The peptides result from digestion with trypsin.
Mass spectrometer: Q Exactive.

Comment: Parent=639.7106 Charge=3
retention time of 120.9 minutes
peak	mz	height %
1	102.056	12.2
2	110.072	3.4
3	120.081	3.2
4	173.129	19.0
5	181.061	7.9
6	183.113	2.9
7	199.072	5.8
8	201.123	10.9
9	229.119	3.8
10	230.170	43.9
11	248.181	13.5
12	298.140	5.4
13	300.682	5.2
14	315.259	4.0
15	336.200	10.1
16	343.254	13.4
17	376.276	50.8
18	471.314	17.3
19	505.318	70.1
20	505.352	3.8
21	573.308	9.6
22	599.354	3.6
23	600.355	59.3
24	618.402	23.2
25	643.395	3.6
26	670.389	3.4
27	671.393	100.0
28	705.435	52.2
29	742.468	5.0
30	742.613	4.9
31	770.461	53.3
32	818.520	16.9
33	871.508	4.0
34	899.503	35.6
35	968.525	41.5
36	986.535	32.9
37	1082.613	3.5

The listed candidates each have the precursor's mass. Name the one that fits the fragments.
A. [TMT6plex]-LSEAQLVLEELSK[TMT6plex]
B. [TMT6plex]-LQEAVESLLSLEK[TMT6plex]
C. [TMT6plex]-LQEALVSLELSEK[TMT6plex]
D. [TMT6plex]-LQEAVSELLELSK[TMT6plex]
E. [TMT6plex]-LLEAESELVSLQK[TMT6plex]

Candidate B, [TMT6plex]-LQEAVESLLSLEK[TMT6plex]. b and y ions matched: 4 for A, 12 for B, 7 for C, 9 for D and 2 for E.

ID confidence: 0.99
Fragment annotation: 102.056 = imm E, 173.129 = internal SL-CO, 183.113 = internal SL-H2O, 201.123 = internal SL, 229.119 = internal VE, 230.170 = cleaved tag, 315.259 = a(1), 343.254 = b(1), 376.276 = y(1), 471.314 = b(2), 505.318 = y(2), 600.355 = b(3), 618.402 = y(3), 643.395 = a(4), 671.393 = b(4), 705.435 = y(4), 742.468 = a(5), 770.461 = b(5), 818.520 = y(5), 871.508 = a(6), 899.503 = b(6), 968.525 = b(7)-H2O, 986.535 = b(7)